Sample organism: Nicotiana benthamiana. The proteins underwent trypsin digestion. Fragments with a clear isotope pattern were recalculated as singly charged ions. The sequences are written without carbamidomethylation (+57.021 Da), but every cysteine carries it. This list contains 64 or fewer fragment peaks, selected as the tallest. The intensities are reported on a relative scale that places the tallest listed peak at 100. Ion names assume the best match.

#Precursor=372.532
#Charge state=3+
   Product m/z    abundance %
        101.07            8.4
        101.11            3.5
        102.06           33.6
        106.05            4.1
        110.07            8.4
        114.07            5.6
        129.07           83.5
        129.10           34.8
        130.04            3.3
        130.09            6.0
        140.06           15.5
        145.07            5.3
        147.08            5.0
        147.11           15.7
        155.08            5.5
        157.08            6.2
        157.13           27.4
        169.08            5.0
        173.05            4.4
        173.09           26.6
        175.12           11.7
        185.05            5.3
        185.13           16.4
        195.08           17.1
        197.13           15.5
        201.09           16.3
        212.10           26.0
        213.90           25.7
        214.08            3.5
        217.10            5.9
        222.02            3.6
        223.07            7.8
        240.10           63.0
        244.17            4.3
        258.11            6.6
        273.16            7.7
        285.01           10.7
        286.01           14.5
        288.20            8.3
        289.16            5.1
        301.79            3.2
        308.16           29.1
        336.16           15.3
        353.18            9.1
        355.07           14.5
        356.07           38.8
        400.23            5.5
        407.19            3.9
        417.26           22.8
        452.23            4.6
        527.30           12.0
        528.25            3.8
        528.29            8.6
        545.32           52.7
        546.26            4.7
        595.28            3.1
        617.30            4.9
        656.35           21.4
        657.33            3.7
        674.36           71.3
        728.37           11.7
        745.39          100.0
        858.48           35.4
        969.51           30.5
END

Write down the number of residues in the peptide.
Residue count: 9.

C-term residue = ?
That is lysine (K).

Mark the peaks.
101.07  Imm-Q
101.11  Imm-K
102.06  a1
129.10  y1-H2O
130.09  y1-NH3
147.11  y1
157.13  internal LA-CO
173.09  internal AE-CO
185.13  internal LA
201.09  internal AE
240.10  b2-H2O
258.11  b2
273.16  y4(2+)
353.18  b3-H2O
400.23  y3-NH3
417.26  y3
527.30  y4-H2O
528.25  internal EQNR
528.29  y4-NH3
545.32  y4
656.35  y5-H2O
657.33  y5-NH3
674.36  y5
728.37  y6-NH3
745.39  y6
858.48  y7
969.51  y8-NH3

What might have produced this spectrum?
1. EQLAEQNRK (99%)

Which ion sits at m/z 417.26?
Ion: y3. m/z: 417.26. Corresponds to the last 3 residues (NRK), charge 1+.

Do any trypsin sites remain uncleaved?
Uncut after R8; total 1.

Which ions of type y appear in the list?
y1, y3, y4, y5, y6 and y7.